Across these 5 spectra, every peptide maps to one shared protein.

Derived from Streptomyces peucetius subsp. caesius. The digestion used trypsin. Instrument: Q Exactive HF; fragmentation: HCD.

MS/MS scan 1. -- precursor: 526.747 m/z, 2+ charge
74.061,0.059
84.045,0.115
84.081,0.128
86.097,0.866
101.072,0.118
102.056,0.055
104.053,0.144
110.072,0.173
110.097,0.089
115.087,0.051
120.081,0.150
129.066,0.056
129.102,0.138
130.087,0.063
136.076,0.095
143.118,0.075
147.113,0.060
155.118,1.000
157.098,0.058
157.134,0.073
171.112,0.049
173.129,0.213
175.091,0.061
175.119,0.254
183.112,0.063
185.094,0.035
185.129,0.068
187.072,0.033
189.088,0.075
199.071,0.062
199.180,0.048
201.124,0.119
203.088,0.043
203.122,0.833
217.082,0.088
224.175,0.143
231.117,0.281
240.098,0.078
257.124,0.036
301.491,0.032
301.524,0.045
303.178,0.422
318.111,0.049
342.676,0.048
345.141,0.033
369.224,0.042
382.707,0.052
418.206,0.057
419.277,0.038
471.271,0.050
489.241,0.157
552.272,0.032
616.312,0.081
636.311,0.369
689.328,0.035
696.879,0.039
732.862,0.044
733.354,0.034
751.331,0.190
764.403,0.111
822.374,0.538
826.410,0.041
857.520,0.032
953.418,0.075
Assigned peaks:
175.119 → y1
303.178 → y3
418.206 → y4
489.241 → y5
636.311 → y6
751.331 → y7
822.374 → y8
953.418 → y9
231.117 → b2
203.122 → a2
318.111 → internal MAD
104.053 → immonium M
120.081 → immonium F
Ranked matches:
1. VMADFADGAR	99%

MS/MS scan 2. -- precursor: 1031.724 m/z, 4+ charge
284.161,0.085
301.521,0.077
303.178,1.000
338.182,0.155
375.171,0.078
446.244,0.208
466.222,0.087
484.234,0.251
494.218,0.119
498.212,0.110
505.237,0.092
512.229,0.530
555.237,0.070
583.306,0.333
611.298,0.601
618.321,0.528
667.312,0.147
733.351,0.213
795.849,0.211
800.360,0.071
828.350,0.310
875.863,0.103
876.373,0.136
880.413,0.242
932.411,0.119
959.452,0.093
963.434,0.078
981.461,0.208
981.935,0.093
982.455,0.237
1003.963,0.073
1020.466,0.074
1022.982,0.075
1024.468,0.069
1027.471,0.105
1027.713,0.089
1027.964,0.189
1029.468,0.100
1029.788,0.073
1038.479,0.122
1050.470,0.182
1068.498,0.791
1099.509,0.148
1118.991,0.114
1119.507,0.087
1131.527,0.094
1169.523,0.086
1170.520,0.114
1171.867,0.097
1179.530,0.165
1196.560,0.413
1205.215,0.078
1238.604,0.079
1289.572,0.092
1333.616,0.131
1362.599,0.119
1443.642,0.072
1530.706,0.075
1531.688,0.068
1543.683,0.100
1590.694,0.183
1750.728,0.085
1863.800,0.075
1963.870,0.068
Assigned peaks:
303.178 → y3
505.237 → y5
618.321 → y6
733.351 → y7
880.413 → y8
981.461 → y9
1068.498 → y10
1196.560 → y11
1333.616 → y12
667.312 → y12(2+)
1590.694 → y14
795.849 → y14(2+)
1750.728 → y15
875.863 → y15(2+)
1863.800 → y16
932.411 → y16(2+)
981.935 → y17(2+)
1050.470 → y18(2+)
1118.991 → y19(2+)
1169.523 → y20(2+)
1443.642 → y24(2+)
1543.683 → y26(2+)
1029.468 → y26(3+)
1099.509 → y28(3+)
1171.867 → y30(3+)
375.171 → b3
512.229 → b4
611.298 → b5
828.350 → b7
1038.479 → b9
1238.604 → b11
1530.706 → b13
1179.530 → y11-17
494.218 → b4-18
1020.466 → b9-18
1003.963 → b17-18(2+)
484.234 → a4
583.306 → a5
800.360 → a7
1027.471 → prec-17(4+)
338.182 → internal THV
498.212 → internal C(cam)THV
1027.713 → prec-17(4+) isotope
1027.964 → prec-17(4+) 2nd isotope
Ranked matches:
1. IC(cam)THVGC(cam)PISLYEQQTHHVLC(cam)PC(cam)HQSTFDLSDGAR	99%

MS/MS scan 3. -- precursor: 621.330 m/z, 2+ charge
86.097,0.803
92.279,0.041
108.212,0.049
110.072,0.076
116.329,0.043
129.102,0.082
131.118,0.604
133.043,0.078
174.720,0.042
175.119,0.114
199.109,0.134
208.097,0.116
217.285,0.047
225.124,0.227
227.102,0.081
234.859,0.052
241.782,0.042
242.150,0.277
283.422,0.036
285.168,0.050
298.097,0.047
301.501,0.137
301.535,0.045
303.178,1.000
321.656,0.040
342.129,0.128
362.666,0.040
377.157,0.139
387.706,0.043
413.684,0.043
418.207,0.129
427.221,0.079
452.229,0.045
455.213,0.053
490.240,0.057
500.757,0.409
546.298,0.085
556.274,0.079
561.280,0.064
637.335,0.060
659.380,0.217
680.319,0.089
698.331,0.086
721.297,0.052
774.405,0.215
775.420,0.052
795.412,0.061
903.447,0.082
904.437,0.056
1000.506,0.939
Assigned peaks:
175.119 → y1
303.178 → y2
418.207 → y3
546.298 → y4
659.380 → y5
774.405 → y6
387.706 → y6(2+)
903.447 → y7
452.229 → y7(2+)
1000.506 → y8
500.757 → y8(2+)
242.150 → b2
285.168 → y2-18
556.274 → y9-17(2+)
225.124 → b2-17
199.109 → internal PE-28
227.102 → internal PE
342.129 → internal PED
455.213 → internal PEDI
698.331 → internal PEDIKD
86.097 → immonium L/I
Ranked matches:
1. LQPEDIKDQR	99%

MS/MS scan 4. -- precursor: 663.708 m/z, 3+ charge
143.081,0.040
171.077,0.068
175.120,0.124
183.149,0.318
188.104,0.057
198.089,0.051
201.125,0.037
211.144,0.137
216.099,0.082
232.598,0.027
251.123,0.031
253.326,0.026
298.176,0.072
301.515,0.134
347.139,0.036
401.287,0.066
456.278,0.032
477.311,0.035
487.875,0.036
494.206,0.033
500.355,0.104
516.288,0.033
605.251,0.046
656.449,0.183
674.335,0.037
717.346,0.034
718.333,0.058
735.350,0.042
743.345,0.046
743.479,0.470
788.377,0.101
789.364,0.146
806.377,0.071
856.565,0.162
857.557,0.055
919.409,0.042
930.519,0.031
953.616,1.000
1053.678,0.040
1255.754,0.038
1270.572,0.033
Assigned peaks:
175.120 → y1
401.287 → y3
500.355 → y4
656.449 → y6
743.479 → y7
856.565 → y8
953.616 → y9
477.311 → y9(2+)
216.099 → b2
347.139 → b3
494.206 → b4
735.350 → b7
198.089 → b2-18
717.346 → b7-18
718.333 → b7-17
788.377 → b8-18
789.364 → b8-17
919.409 → b9-18
188.104 → a2
183.149 → internal PL-28
201.125 → internal LS
211.144 → internal PL
298.176 → internal PLS
Ranked matches:
1. NTMFGALAMVPLSGVVLLR	99%

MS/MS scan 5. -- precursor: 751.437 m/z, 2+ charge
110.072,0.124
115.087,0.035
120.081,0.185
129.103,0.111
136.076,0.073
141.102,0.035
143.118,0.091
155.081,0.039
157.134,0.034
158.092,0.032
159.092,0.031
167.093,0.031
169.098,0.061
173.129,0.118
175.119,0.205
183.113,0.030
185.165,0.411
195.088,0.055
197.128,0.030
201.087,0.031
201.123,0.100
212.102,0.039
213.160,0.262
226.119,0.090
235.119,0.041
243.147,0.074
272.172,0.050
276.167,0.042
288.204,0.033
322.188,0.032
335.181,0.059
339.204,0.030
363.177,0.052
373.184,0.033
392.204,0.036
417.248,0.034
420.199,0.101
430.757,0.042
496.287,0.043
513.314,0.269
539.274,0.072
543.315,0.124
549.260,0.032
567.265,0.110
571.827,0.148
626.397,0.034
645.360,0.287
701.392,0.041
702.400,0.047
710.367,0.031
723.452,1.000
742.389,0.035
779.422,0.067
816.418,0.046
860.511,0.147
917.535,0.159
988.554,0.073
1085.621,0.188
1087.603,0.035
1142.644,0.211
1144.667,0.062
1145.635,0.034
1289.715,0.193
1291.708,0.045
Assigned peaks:
175.119 → y1
288.204 → y2
513.314 → y4
626.397 → y5
723.452 → y6
860.511 → y7
430.757 → y7(2+)
917.535 → y8
1085.621 → y10
543.315 → y10(2+)
1142.644 → y11
571.827 → y11(2+)
1289.715 → y12
645.360 → y12(2+)
213.160 → b2
417.248 → b4
779.422 → b8
158.092 → y1-17
496.287 → b5-18
185.165 → a2
141.102 → internal PA-28
155.081 → internal GP
167.093 → internal GH-28
169.098 → internal PA
195.088 → internal GH
226.119 → internal PQ
235.119 → internal HP
339.204 → internal LPQ
363.177 → internal PAGH
110.072 → immonium H
120.081 → immonium F
Ranked matches:
1. VIFGPAGHPLPQLR	99%

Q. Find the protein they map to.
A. Cytochrome bc1 complex Rieske iron-sulfur subunit (OGH68_09435, A0ABY6I6T7).

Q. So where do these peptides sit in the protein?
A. VMADFADGAR (151-160), NTMFGALAMVPLSGVVLLR (172-190), LQPEDIKDQR (259-268), ICTHVGCPISLYEQQTHHVLCPCHQSTFDLSDGAR (283-317), VIFGPAGHPLPQLR (318-331).

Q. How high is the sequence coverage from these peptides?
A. Of the 358 residues in the protein, the peptides cover 88, or 25%.